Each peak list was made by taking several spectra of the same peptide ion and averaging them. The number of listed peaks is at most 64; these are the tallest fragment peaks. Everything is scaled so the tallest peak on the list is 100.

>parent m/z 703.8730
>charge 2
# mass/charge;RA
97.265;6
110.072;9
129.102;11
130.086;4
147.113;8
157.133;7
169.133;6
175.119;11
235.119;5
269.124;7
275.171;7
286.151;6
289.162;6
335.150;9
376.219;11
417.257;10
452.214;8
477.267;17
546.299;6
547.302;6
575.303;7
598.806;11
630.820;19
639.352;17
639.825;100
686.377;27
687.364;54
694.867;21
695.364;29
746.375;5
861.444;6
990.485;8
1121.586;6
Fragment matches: 147.113 = y1 +K | 417.257 = y4 +GGR | 546.299 = y5 +E | 746.375 = y7 +AE | 1121.586 = y10 +VYL | 639.352 = y11(2+) +R | 286.151 = b2 +ER | 861.444 = b7 | 990.485 = b8 +E | 630.820 = b11(2+) +GGR | 129.102 = y1-H2O | 130.086 = y1-NH3 | 269.124 = b2-NH3 | 694.867 = precursor-H2O(2+) | 695.364 = precursor-NH3(2+) | 376.219 = int VYL
Putative IDs:
1) ERVYLAEEGGRK, 0.99
Monoisotopic mass: 1405.7314 Da
Matched intensity: 37%
Bond coverage: 6 of 11
Protein match: Protease 7 (ompT, P09169)
Location: 47-58
Order taken from the database: V3-L5, A6-E7, G9-R11

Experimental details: Organism: Escherichia coli. Precursors were fragmented using HCD.